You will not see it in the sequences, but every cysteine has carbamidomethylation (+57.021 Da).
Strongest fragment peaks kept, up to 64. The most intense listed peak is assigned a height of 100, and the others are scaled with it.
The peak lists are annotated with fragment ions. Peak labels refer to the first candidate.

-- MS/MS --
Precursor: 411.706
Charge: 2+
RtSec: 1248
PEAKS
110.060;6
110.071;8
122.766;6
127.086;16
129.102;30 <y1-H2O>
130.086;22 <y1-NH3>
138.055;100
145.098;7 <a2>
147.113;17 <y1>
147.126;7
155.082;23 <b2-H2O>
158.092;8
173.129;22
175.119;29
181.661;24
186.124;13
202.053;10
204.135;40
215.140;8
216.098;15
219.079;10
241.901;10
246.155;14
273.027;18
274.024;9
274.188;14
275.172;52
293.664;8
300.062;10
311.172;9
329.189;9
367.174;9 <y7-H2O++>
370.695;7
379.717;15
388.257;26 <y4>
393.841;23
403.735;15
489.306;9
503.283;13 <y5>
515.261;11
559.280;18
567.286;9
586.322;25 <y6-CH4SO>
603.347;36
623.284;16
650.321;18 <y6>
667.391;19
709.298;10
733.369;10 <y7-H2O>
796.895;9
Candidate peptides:
1. ATM[Oxidation]DGALK (prob. 99%)
Mods: oxidation on M3; Theoretical neutral mass: 821.3953 Da; Protein's organism: Mycobacterium tuberculosis; Observed mass: 821.397 Da; Order not fixed by the main ion series: A1-T2, G5-L7

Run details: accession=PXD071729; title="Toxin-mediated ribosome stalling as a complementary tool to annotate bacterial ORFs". The origin of the sample is Mycobacterium tuberculosis H37Rv. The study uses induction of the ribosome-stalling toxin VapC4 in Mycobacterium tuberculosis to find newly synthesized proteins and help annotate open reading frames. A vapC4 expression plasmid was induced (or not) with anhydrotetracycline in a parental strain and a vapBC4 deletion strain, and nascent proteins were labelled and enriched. The proteins were cleaved with trypsin. Instrument used: Orbitrap Eclipse.